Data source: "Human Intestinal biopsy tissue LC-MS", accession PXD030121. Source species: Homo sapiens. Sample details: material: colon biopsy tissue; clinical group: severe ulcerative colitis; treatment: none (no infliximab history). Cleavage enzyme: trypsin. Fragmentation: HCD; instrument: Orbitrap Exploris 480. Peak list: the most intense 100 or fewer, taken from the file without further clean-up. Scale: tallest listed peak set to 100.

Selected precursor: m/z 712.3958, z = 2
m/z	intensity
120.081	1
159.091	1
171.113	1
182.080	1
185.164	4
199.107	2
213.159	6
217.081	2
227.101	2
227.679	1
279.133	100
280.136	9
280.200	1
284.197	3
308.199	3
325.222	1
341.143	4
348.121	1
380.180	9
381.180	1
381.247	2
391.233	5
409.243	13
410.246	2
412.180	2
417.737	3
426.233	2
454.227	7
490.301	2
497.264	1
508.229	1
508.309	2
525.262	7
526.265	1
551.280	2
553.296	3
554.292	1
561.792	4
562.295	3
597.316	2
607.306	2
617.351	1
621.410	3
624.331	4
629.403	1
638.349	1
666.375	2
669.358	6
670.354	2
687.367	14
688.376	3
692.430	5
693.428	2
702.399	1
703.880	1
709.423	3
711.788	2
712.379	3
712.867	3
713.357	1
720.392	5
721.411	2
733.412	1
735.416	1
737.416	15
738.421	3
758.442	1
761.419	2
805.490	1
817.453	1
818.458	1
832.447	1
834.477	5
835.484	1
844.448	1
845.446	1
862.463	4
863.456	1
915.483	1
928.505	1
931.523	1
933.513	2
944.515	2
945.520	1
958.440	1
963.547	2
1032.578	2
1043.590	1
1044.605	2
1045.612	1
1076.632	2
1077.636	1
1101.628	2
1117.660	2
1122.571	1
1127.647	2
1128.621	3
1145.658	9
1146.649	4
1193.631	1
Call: VIAPENLPPLTPY [near certain]
Precursor error: +0.8 ppm | Matched intensity: 67% | Bonds covered: 9 of 12 | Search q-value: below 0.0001 | Protein match: ABI gene family member 3 (ABI3, Q9P2A4) | Residues: 124-136 | Cleavage: one end was not made by the enzyme
Labelled peaks: 171.113 -> internal TP-CO; 182.080 -> y1; 185.164 -> a2; 199.107 -> internal TP; 213.159 -> b2; 227.101 -> internal PE; 279.133 -> y2; 280.136 -> y2 M+1; 284.197 -> b3; 341.143 -> internal PEN; 380.180 -> y3; 381.180 -> y3 M+1; 381.247 -> b4; 409.243 -> internal PPLT; 410.246 -> internal PPLT M+1; 412.180 -> internal APEN; 454.227 -> internal PENL; 551.280 -> internal PENLP; 607.306 -> b6-NH3; 624.331 -> b6; 669.358 -> y6-H2O; 687.367 -> y6; 688.376 -> y6 M+1; 703.880 -> p-NH3^2; 709.423 -> a7; 720.392 -> b7-NH3; 737.416 -> b7; 738.421 -> b7 M+1; 931.523 -> b9; 1044.605 -> b10; 1045.612 -> b10 M+1; 1117.660 -> a11; 1122.571 -> y10-H2O; 1127.647 -> b11-H2O; 1128.621 -> b11-NH3; 1145.658 -> b11